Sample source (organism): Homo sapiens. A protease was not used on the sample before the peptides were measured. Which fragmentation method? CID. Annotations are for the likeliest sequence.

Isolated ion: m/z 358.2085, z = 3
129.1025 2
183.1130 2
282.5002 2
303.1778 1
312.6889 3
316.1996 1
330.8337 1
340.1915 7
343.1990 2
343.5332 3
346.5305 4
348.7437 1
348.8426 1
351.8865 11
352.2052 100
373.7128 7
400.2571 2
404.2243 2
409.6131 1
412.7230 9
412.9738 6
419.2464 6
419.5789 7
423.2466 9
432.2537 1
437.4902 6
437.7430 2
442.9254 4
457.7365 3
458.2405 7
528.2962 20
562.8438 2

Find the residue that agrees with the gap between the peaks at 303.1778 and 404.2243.
Observed difference: 101.0465. Matching residue: threonine (T). Residue mass: 101.0477.

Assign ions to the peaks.
mz,ion
303.1778,y2
404.2243,y3
316.1996,y5++
373.7128,y6++
423.2466,y7++
282.5002,y7+++
352.2052,p-H2O+++
343.1990,internal VDK

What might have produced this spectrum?
1) QVVDKVTQR, 98%